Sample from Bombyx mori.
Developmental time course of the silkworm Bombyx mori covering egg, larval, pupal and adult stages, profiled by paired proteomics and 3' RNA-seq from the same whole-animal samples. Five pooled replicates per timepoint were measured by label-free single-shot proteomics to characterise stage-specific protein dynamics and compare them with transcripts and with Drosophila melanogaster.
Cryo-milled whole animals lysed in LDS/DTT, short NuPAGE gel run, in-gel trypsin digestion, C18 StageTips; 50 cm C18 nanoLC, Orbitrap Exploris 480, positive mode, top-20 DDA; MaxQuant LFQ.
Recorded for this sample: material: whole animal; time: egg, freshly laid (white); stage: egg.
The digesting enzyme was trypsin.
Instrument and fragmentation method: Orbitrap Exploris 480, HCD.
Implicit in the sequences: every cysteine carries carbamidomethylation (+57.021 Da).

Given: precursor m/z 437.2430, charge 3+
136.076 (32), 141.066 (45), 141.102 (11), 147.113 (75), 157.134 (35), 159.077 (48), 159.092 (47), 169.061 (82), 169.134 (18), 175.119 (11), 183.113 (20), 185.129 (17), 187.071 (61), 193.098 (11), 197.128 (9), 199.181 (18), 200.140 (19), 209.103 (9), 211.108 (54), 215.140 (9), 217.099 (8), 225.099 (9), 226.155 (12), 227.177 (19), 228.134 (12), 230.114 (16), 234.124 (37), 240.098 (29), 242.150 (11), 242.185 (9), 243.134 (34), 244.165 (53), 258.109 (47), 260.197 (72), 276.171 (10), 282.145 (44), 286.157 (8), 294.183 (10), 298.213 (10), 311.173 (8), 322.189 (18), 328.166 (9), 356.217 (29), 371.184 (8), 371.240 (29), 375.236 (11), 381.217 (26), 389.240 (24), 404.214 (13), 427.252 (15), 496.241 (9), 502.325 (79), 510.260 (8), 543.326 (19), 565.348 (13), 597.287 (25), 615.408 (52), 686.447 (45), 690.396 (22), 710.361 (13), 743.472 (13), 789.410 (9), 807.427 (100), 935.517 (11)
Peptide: INFKPLSESFK
Match confidence: 0.99
Theoretical neutral mass: 1308.7078 Da
Precursor error: -0.5 ppm
Observed mass: 1308.707 Da
Marked peaks: 147.113 = y1, 200.140 = a2, 211.108 = b2-NH3, 228.134 = b2, 276.171 = y2-H2O, 294.183 = y2, 381.217 = y3, 404.214 = y7++, 510.260 = y4, 597.287 = y5, 710.361 = y6, 789.410 = y7-H2O, 807.427 = y7, 935.517 = y8